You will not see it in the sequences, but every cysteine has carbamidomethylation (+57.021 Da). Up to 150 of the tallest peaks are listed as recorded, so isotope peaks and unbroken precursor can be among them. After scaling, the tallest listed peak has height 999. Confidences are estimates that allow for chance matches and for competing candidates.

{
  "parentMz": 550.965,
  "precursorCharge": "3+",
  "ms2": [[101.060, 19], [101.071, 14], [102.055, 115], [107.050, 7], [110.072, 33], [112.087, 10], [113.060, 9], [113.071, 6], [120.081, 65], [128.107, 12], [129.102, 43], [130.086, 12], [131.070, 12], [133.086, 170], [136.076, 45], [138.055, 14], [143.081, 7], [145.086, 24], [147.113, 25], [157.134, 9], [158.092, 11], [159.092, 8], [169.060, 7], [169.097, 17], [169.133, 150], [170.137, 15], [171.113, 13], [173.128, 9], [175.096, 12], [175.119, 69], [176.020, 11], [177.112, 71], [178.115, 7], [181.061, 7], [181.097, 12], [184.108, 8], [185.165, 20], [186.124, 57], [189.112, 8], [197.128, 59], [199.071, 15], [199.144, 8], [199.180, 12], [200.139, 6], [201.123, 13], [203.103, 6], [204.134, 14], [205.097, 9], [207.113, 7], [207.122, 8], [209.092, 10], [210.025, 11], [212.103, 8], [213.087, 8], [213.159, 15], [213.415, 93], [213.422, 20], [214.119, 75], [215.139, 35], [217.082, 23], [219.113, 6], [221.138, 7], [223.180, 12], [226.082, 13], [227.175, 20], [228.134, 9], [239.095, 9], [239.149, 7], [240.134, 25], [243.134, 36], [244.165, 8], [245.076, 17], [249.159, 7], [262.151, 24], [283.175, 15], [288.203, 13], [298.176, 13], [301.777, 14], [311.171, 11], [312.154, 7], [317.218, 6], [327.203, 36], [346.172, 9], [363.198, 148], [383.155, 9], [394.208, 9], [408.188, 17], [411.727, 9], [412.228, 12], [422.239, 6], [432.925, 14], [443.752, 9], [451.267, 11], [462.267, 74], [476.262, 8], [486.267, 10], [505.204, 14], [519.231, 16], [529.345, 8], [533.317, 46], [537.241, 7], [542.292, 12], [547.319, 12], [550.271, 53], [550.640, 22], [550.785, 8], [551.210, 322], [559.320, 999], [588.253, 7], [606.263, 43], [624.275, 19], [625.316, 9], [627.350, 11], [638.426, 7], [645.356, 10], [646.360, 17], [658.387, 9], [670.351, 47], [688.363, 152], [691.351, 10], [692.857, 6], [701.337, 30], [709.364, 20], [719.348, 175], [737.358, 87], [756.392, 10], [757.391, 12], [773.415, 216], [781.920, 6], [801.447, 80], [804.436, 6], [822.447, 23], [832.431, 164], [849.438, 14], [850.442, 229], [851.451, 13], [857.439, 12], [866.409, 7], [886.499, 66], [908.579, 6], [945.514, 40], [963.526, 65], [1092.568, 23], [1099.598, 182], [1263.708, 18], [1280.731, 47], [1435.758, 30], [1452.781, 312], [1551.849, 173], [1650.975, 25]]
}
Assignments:
mz,ion
175.119,y1 +R
262.151,y2 +S
363.198,y3 +T
462.267,y4 +V
559.320,y5 +P
688.363,y6 +E
801.447,y7 +I
537.241,b5
624.275,b6 +S
737.358,b7 +L
850.442,b8 +I
963.526,b9 +I
1092.568,b10 +E
158.092,y1-17
346.172,y3-17
542.292,y5-17
670.351,y6-18
226.082,b2-18
383.155,b4-17
519.231,b5-18
606.263,b6-18
719.348,b7-18
832.431,b8-18
945.514,b9-18
102.055,a1
709.364,a7
822.447,a8
169.133,PV-28 internal
173.128,SL-28 internal
197.128,PV internal
199.180,LI-28 internal
201.123,SL internal
215.139,IE-28 internal
227.175,LI internal
243.134,IE internal
298.176,PVT internal
451.267,HSLI internal
110.072,immonium H
112.087,immonium R-17
170.137,PV-28 internal isotope
851.451,b8 isotope
Sequences that fit:
1. ENGVHSLIIEPVTSR - very high
Modifications: none; Matched intensity: 50%; Bond coverage: 10 of 14; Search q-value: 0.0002; From protein: Palladin (PALLD, Q8WX93); Position in protein: 1187-1201; Species: Homo sapiens

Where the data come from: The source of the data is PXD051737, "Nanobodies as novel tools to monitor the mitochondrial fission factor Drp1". The biological material was derived from Homo sapiens. Experimental condition: strain: HEK293; material: cell lysate pull-down (bound fraction); extract: nanotrap immunoprecipitation. Protein digestion was performed with trypsin. Instrument: Q Exactive HF. Processing: isotope clusters collapsed and converted to charge 1; other peaks left as measured.